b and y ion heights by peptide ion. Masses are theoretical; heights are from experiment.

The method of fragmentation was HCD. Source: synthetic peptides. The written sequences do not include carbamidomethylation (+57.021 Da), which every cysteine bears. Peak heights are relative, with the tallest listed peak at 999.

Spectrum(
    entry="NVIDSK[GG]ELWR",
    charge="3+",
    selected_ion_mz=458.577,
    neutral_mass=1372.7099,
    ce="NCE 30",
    moz=[175.119, 214.119, 237.645, 327.203, 361.198, 386.203, 423.235, 466.751, 474.282, 524.265, 529.262, 580.807, 603.325, 630.341, 845.463, 932.495, 1047.522, 1160.606],
    intensity=[360, 450, 30, 70, 749, 10, 130, 440, 719, 330, 40, 350, 999, 40, 140, 370, 450, 20],
    label=["y1", "b2", "y3(2+)", "b3", "y2", "b6(2+)", "y5(2+)", "y6(2+)", "y3", "y7(2+)", "b5", "y8(2+)", "y4", "y9(2+)", "y5", "y6", "y7", "y8"]
)

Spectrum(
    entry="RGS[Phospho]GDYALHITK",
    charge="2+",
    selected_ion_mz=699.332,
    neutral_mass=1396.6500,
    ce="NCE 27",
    moz=[147.113, 214.130, 248.160, 361.245, 381.128, 498.303, 519.214, 553.177, 575.756, 626.280, 787.277, 845.488, 900.361, 1017.536, 1037.420, 1150.504],
    intensity=[60, 70, 360, 280, 50, 200, 999, 180, 390, 350, 80, 140, 500, 210, 200, 170],
    label=["y1", "b2", "y2", "y3", "b3", "y4", "b9(2+)", "b5", "b10(2+)", "b11(2+)", "b7", "y7", "b8", "y9", "b9", "b10"]
)

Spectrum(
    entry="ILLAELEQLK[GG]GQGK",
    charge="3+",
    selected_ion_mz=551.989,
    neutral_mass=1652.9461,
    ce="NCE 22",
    moz=[147.113, 204.134, 227.175, 340.259, 389.214, 557.814, 622.336, 631.352, 657.854, 714.396, 744.436, 770.938, 782.466, 872.495, 1001.537],
    intensity=[30, 20, 260, 40, 130, 30, 70, 50, 230, 999, 30, 160, 10, 10, 10],
    label=["y1", "y2", "b2", "b3", "y4", "y9(2+)", "y10(2+)", "y5", "y11(2+)", "y12(2+)", "y6", "y13(2+)", "b7", "y7", "y8"]
)

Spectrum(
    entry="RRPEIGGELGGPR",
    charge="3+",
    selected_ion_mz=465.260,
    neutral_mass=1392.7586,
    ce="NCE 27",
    moz=[157.108, 175.119, 250.153, 270.156, 272.172, 313.210, 326.698, 329.193, 343.185, 355.209, 371.696, 383.720, 386.215, 448.241, 499.299, 504.783, 533.294, 541.285, 561.804, 610.331, 619.336, 628.341, 685.363, 742.384, 855.468, 1081.564],
    intensity=[110, 120, 100, 579, 20, 80, 100, 120, 20, 70, 30, 80, 729, 769, 609, 180, 380, 110, 999, 200, 290, 90, 140, 430, 170, 60],
    label=["b2(2+)", "y1", "y5(2+)", "b4(2+)", "y2", "b2", "b5(2+)", "y3", "y7(2+)", "b6(2+)", "y8(2+)", "b7(2+)", "y4", "b8(2+)", "y5", "b9(2+)", "b10(2+)", "y11(2+)", "b11(2+)", "b12(2+)", "y12(2+)", "y6", "y7", "y8", "y9", "y11"]
)

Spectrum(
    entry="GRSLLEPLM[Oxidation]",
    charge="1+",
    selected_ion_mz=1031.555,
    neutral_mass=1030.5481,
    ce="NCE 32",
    moz=[166.053, 214.130, 279.137, 301.162, 376.190, 527.330, 656.373, 866.509],
    intensity=[70, 50, 70, 60, 260, 80, 999, 330],
    label=["y1", "b2", "y2", "b3", "y3", "b5", "b6", "b8"]
)

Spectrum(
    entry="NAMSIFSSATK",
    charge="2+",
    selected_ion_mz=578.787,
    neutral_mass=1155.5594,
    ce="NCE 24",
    moz=[147.113, 186.087, 248.160, 317.128, 319.198, 404.160, 406.230, 486.247, 493.262, 517.244, 521.766, 640.330, 664.312, 753.414, 840.446, 971.487, 1042.524],
    intensity=[30, 509, 20, 380, 20, 110, 50, 90, 120, 20, 30, 509, 10, 280, 999, 799, 40],
    label=["y1", "b2", "y2", "b3", "y3", "b4", "y4", "y9(2+)", "y5", "b5", "y10(2+)", "y6", "b6", "y7", "y8", "y9", "y10"]
)

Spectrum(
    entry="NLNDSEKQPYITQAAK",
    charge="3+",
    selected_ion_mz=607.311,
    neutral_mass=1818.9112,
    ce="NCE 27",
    moz=[147.113, 218.150, 228.134, 289.187, 342.177, 417.246, 446.250, 457.204, 465.220, 513.746, 518.293, 574.327, 595.278, 631.377, 638.848, 673.279, 682.364, 739.878, 794.441, 796.899, 801.374, 801.892, 853.441, 891.493, 929.432, 1019.552, 1147.647],
    intensity=[30, 30, 210, 30, 20, 30, 280, 20, 30, 20, 170, 30, 10, 210, 20, 20, 100, 170, 90, 999, 50, 10, 40, 410, 110, 50, 10],
    label=["y1", "y2", "b2", "y3", "b3", "y4", "y8(2+)", "b4", "b8(2+)", "b9(2+)", "y5", "y10(2+)", "b10(2+)", "y6", "y11(2+)", "b6", "y12(2+)", "y13(2+)", "y7", "y14(2+)", "b7", "b14(2+)", "y15(2+)", "y8", "b8", "y9", "y10"]
)

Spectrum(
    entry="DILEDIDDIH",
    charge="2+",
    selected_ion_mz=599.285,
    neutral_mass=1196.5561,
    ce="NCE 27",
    moz=[156.077, 229.118, 269.161, 342.202, 384.188, 471.245, 485.230, 499.215, 586.272, 612.299, 727.326, 814.383, 856.368, 969.452],
    intensity=[320, 999, 170, 270, 70, 90, 320, 160, 70, 190, 699, 40, 789, 769],
    label=["y1", "b2", "y2", "b3", "y3", "b4", "y8(2+)", "y4", "b5", "y5", "y6", "b7", "y7", "y8"]
)

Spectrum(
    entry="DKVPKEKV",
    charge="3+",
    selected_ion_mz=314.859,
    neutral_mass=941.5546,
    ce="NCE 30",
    moz=[118.086, 244.129, 246.181, 300.689, 343.198, 350.224, 375.224, 503.319, 600.372],
    intensity=[227, 601, 477, 908, 693, 216, 386, 386, 999],
    label=["y1", "b2", "y2", "y5(2+)", "b3", "y6(2+)", "y3", "y4", "y5"]
)

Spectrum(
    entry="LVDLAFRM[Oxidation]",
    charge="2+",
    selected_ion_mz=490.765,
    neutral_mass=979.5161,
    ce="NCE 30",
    moz=[166.053, 213.160, 322.154, 328.187, 469.223, 540.260, 653.344, 768.371, 815.477, 867.439],
    intensity=[10, 300, 30, 270, 120, 280, 210, 999, 20, 120],
    label=["y1", "b2", "y2", "b3", "y3", "y4", "y5", "y6", "b7", "y7"]
)

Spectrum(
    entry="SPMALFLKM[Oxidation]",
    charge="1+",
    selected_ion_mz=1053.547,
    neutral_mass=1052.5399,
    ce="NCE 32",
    moz=[166.053, 185.092, 294.148, 316.133, 387.170, 407.232, 500.254, 554.301, 647.322, 667.385, 738.422, 760.406, 888.501],
    intensity=[140, 60, 350, 140, 809, 240, 929, 270, 999, 90, 70, 440, 100],
    label=["y1", "b2", "y2", "b3", "b4", "y3", "b5", "y4", "b6", "y5", "y6", "b7", "b8"]
)